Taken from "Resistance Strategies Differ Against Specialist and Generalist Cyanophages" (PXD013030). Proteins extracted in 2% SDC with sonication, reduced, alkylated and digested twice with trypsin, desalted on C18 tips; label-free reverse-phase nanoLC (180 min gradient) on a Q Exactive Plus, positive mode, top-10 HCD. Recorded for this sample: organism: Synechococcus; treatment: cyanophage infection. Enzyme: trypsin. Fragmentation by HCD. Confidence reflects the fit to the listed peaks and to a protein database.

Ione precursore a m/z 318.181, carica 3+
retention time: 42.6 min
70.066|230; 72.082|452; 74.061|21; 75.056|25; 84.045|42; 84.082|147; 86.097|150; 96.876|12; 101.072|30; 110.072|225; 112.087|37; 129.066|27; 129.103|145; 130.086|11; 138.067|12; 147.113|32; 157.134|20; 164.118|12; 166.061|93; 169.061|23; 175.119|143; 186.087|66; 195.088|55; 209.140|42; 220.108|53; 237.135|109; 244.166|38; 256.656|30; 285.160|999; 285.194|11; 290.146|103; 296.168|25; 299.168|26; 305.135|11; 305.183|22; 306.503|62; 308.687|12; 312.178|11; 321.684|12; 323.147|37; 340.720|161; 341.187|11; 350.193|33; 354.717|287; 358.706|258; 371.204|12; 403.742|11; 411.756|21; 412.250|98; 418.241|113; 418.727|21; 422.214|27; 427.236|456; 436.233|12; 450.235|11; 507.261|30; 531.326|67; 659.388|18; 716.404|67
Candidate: VHGQIKDR, good
Modified residues: none
Monoisotopic mass: 951.5250 Da
Bonds covered: 7 of 7
Ions assigned: [(72.082, "immonium V"), (84.045, "immonium Q-NH3"), (84.082, "immonium K-NH3"), (86.097, "immonium L/I"), (101.072, "immonium Q"), (110.072, "immonium H"), (112.087, "immonium R-NH3"), (175.119, "y1+"), (186.087, "internal GQ"), (195.088, "internal HG"), (209.140, "a2+"), (237.135, "b2+"), (285.160, "y7+++"), (290.146, "y2+"), (312.178, "prec-H2O+++"), (321.684, "y5-NH3++"), (323.147, "internal HGQ"), (350.193, "y6-NH3++"), (358.706, "y6++"), (418.241, "y3+"), (418.727, "y7-NH3++"), (422.214, "b4+"), (427.236, "y7++"), (436.233, "internal HGQI"), (531.326, "y4+"), (659.388, "y5+"), (716.404, "y6+")]